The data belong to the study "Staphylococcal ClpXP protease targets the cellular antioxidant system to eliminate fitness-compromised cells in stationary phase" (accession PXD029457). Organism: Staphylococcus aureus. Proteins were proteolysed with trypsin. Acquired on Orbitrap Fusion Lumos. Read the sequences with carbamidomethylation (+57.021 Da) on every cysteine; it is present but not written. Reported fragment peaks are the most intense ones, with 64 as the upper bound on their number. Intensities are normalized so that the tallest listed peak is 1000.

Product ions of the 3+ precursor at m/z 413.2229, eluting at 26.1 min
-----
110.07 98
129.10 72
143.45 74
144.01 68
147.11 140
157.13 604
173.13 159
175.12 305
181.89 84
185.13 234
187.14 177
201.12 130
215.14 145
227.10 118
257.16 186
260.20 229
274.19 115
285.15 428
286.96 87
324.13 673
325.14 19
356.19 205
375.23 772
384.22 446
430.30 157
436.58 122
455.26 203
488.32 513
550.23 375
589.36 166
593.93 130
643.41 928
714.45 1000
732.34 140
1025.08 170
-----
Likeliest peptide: DAHPEVTLTVR (near certain)
Mods: none; Elemental formula: C53H88N16O18; Calculated mass: 1236.6463 Da; Mass error: +0.5 ppm; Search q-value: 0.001; Protein: Organic hydroperoxide resistance protein-like (SAV0828, Q99VH8); Residues: 70-80; Residues whose order the peaks leave open: D1-H3, P4-E5
Interpreted peaks: 375.23 [y3], 324.13 [b3], 488.32 [y4], 550.23 [b5], 175.12 [y1], 257.16 [y2-NH3], 589.36 [y5], 274.19 [y2], 110.07 [immonium H]